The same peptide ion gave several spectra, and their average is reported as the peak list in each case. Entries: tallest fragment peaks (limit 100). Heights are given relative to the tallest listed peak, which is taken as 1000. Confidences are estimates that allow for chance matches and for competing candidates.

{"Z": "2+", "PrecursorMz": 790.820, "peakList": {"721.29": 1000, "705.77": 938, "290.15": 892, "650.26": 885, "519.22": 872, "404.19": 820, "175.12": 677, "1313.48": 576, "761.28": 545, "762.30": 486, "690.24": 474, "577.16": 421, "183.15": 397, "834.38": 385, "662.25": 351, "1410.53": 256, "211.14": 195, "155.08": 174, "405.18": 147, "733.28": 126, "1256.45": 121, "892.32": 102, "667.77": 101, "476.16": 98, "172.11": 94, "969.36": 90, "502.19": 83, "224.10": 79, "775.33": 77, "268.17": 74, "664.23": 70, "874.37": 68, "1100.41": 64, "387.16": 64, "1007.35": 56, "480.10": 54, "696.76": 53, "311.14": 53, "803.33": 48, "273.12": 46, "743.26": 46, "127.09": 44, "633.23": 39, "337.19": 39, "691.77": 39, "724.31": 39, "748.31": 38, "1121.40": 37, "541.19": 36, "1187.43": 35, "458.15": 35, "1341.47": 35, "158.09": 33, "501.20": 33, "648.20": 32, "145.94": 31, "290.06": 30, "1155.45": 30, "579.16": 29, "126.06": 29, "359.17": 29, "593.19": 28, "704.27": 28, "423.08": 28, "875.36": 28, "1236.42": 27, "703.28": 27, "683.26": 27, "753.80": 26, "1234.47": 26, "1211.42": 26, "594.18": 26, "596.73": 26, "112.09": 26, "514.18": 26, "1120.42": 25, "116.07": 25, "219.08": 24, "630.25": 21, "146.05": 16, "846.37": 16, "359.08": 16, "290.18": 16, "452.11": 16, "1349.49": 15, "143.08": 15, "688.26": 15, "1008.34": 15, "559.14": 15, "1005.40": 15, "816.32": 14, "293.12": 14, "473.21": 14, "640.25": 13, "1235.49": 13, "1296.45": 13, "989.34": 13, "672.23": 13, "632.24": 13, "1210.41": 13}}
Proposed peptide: LPGC(cam)SM(ox)C(-nh3)LAMNNDR, 90%
Modifications: carbamidomethylation on C4, oxidation on M6 and ammonia loss on C7
Monoisotopic mass: 1579.6251 Da
Source protein: 3-isopropylmalate dehydratase large subunit (leuC, P0A6A6)
Position in protein: 404-417
Fragment matches: y2 (290.15); y3 (404.19); y1 (175.12); y11 (1313.48); a2 (183.15); b2 (211.14); b3 (268.17); y3-NH3 (387.16); y2-NH3 (273.12); y1-NH3 (158.09); y4-NH3 (501.20); y6-NH3 (703.28); immonium R-NH3 (112.09); y11-NH3 (1296.45); y5-NH3 (632.24)

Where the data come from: Sample: Escherichia coli. Fragmented using HCD.